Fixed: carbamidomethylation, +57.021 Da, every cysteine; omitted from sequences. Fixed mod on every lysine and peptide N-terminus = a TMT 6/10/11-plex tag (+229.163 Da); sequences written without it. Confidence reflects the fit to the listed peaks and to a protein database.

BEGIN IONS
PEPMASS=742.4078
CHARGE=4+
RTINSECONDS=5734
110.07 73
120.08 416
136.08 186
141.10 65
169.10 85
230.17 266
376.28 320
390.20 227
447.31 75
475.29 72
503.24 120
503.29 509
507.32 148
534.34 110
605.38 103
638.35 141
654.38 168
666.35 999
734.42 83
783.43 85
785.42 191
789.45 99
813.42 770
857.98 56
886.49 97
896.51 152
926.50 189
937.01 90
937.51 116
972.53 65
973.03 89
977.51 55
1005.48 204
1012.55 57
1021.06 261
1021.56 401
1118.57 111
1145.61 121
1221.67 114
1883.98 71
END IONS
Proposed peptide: CLYFIPATGHSLRPLDIEFMK - near certain
Modified residues: only the fixed ones
Matched intensity: 86%
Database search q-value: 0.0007
Precursor neutral mass: 2965.602 Da
Order taken from the database: S11-R13, P14-D16
Explained peaks:
y1 376.28
y2 507.32
y3 654.38
y4 783.43
y5 896.51
y8 1221.67
y11++ 789.45
y12++ 857.98
y13++ 886.49
y14++ 937.01
y15++ 972.53
y16++ 1021.06
b1 390.20
b2 503.29
b3 666.35
b4 813.42
b5 926.50
y16-NH3++ 1012.55
a2 475.29
a3 638.35
a4 785.42
int(PA-CO) 141.10
int(PA) 169.10
imm H 110.07
imm F 120.08
imm Y 136.08
cleaved tag 230.17
y14++ iso1 937.51
y15++ iso1 973.03
y16++ iso1 1021.56

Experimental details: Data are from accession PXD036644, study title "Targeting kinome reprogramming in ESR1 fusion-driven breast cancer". Species listed for the study: Homo sapiens and Mus musculus. Experimental condition: material: patient-derived xenograft tumor; clinical group: ER-positive breast cancer; fraction: 04. Enzyme: trypsin. Tandem mass spectra were obtained on LTQ Orbitrap by means of HCD fragmentation.